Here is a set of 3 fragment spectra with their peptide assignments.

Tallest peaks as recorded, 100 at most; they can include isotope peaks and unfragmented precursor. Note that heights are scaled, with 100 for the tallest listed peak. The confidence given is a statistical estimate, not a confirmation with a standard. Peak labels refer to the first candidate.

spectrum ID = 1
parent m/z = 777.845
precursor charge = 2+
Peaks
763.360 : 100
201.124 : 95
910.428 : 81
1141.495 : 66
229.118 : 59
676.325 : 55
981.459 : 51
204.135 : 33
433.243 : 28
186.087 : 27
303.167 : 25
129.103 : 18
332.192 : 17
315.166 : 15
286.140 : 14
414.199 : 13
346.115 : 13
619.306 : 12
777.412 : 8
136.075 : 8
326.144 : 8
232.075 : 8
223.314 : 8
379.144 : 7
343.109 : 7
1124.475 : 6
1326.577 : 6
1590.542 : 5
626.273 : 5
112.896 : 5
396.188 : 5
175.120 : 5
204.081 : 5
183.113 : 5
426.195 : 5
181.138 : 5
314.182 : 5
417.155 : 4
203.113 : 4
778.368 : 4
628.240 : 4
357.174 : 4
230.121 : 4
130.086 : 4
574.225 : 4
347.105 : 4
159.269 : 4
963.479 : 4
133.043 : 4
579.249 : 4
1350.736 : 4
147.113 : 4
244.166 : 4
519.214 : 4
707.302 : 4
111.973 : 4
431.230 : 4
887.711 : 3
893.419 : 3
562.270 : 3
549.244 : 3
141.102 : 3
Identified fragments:
147.113  y1
204.135  y2
332.192  y3
433.243  y4
619.306  y6
676.325  y7
763.360  y8
910.428  y9
981.459  y10
1141.495  y11
1326.577  y13
229.118  b2
286.140  b3
414.199  b4
574.225  b5
129.103  y1-H2O
130.086  y1-NH3
314.182  y3-H2O
315.166  y3-NH3
1124.475  y11-NH3
626.273  y12-H2O++
396.188  b4-H2O
628.240  b6-NH3
201.124  a2
186.087  int(GQ)
204.081  int(C(cam)A-CO)
232.075  int(C(cam)A)
379.144  int(C(cam)AF)
417.155  int(GQC(cam)A)
133.043  C(cam) immonium
230.121  b2 isotope
Possible sequences:
  DLGQC(cam)AFSGGETQGK	very strong
Elemental formula: C63H99N19O25S
Intensity explained: 81%
Measured neutral mass: 1553.675 Da
Residues whose order the peaks leave open: D1-L2, G10-E11

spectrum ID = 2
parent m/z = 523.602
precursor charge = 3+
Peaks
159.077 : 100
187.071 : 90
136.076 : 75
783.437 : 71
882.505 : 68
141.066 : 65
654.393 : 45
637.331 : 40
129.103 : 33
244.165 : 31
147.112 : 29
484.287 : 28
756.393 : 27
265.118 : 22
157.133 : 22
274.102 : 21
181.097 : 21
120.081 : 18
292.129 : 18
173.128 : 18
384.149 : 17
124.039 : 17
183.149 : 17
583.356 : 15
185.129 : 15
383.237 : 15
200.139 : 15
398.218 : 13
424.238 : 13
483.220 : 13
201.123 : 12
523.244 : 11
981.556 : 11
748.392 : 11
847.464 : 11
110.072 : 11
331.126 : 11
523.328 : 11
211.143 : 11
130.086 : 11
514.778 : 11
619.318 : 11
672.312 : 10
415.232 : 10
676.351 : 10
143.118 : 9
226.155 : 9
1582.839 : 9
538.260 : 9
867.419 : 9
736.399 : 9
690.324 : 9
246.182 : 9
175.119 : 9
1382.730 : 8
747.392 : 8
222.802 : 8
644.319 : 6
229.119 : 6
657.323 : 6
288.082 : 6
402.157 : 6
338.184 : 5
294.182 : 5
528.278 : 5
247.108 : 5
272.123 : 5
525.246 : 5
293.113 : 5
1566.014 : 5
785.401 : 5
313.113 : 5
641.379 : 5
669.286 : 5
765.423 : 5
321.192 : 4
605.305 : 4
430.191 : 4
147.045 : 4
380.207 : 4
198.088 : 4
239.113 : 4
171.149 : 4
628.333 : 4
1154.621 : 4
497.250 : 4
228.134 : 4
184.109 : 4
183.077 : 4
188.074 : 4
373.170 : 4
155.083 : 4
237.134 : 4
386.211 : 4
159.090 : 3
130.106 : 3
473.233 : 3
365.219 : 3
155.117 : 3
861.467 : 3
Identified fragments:
147.112  y1
246.182  y2
383.237  y3
484.287  y4
583.356  y5
654.393  y6
783.437  y7
882.505  y8
1382.730  y14
756.393  y15++
187.071  b2
129.103  y1-H2O
130.086  y1-NH3
765.423  y7-H2O
619.318  y12-NH3++
669.286  b8-H2O
159.077  a2
272.123  int(GDV)
274.102  int(TGD)
331.126  int(GTGD)
338.184  int(VTH)
373.170  int(TGDV)
110.072  H immonium
130.106  y1-H2O isotope
188.074  b2 isotope
Possible sequences:
  GEAGTGDVVEAVTHVK	very strong
Elemental formula: C66H109N19O25
Intensity explained: 44%
Measured neutral mass: 1567.784 Da
Residues whose order the peaks leave open: A3-V8

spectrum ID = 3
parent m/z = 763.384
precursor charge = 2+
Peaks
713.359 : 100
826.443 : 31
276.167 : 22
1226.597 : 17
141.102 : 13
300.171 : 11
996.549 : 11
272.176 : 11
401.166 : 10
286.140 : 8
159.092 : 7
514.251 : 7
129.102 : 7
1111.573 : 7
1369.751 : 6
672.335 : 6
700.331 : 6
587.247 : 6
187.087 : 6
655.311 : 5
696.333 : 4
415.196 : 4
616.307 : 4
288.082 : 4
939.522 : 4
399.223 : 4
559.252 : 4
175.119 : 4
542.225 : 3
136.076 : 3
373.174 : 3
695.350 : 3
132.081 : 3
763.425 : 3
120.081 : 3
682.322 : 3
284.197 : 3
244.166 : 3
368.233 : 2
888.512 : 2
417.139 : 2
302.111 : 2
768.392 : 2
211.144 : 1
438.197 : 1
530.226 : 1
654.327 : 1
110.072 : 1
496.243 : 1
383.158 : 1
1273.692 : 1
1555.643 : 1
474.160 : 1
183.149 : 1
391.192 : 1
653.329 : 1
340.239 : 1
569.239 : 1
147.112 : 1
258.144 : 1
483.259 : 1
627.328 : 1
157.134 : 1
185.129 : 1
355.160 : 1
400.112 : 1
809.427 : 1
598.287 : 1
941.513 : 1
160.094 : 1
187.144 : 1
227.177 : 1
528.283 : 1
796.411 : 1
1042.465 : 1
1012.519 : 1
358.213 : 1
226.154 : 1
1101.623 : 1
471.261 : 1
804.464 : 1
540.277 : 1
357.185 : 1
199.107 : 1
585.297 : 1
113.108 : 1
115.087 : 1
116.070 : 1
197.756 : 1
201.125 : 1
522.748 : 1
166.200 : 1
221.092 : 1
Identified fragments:
175.119  y1
276.167  y2
391.192  y3
616.307  y5
713.359  y6
357.185  y6++
826.443  y7
939.522  y8
996.549  y9
1111.573  y10
1226.597  y11
300.171  b2
415.196  b3
530.226  b4
587.247  b5
700.331  b6
695.350  y6-H2O
696.333  y6-NH3
569.239  b5-H2O
682.322  b6-H2O
272.176  a2
559.252  a5
672.335  a6
183.149  int(IP-CO)
211.144  int(IP)
227.177  int(II)
284.197  int(GII)
286.140  int(DGI)
288.082  int(DDG)
302.111  int(WD)
399.223  int(DGII)
401.166  int(DDGI)
417.139  int(WDD)
438.197  int(PPQD)
474.160  int(WDDG)
159.092  W immonium
160.094  W immonium isotope
Possible sequences:
  LWDDGIIPPQDTR	very strong
Elemental formula: C68H104N18O22
Intensity explained: 75%
Measured neutral mass: 1524.753 Da
Residues whose order the peaks leave open: L1-W2, P9-Q10

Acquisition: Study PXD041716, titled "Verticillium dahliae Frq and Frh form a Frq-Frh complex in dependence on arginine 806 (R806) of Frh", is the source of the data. Sample source (organism): Verticillium dahliae JR2. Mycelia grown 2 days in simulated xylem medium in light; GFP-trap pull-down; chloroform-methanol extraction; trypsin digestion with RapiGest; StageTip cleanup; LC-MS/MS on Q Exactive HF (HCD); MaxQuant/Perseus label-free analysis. Experimental condition: strain: JR2; material: mycelium; medium: simulated xylem medium; time: 2 days; extract: GFP pull-down eluate. Proteins were digested with trypsin. The mass spectrometer used for acquisition was Q Exactive HF. Peaks come from MaxQuant's processed lists, in which most multiply charged fragments are given as 1+.